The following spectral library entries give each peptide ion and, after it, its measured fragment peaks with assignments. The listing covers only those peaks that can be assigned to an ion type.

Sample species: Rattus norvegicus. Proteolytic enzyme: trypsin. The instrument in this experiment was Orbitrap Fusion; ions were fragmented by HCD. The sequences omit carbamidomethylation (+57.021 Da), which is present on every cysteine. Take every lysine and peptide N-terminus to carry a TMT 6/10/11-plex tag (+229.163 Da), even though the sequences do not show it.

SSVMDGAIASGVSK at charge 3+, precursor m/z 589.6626
-----
- [230.170, 66] tag ion
- [317.202, 12] b1+
- [376.276, 100] y1+
- [463.308, 62] y2+
- [503.303, 28] b3+
- [562.376, 13] y3+
- [619.398, 26] y4+
- [634.344, 12] b4+
- [706.432, 37] y5+
- [749.370, 20] b5+
- [777.467, 16] y6+
- [806.392, 57] b6+
- [849.434, 24] a7+
- [877.429, 88] b7+
-----
Certainty: secure

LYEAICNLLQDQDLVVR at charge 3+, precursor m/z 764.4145
-----
- [133.043, 10] Imm-C(cam)
- [175.119, 22] y1+
- [230.170, 14] tag ion
- [244.093, 7] internal QD
- [257.161, 6] y2-NH3+
- [274.188, 9] y2+
- [275.081, 16] internal CN
- [315.260, 5] a1+
- [343.255, 15] b1+
- [357.177, 5] internal LQD
- [359.120, 8] internal DQD
- [373.257, 8] y3+
- [388.166, 5] internal ICN
- [486.340, 31] y4+
- [506.319, 14] b2+
- [601.367, 6] y5+
- [607.366, 9] a3+
- [635.361, 57] b3+
- [678.404, 10] a4+
- [706.398, 100] b4+
- [712.401, 5] y6-NH3+
- [729.426, 24] y6+
- [791.488, 8] a5+
- [819.483, 45] b5+
- [844.453, 20] y7+
- [951.518, 5] a6+
- [954.500, 7] y8-H2O+
- [955.487, 11] y8-NH3+
- [972.511, 27] y8+
- [979.513, 13] b6+
- [1085.595, 22] y9+
- [1093.556, 22] b7+
-----
Certainty: secure

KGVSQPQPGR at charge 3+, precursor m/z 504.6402
-----
- [175.119, 33] y1+
- [230.170, 41] tag ion
- [312.167, 47] y3-NH3+
- [322.728, 21] b2++
- [329.193, 32] y3+
- [372.263, 21] b3++
- [415.779, 38] b4++
- [470.802, 12] b5-H2O++
- [479.808, 100] b5++
- [498.965, 13] prec-NH3+++
- [554.304, 50] y5+
- [592.364, 27] b7++
- [769.394, 22] y7+
- [925.484, 24] y9+
- [958.609, 10] b5+
-----
Certainty: secure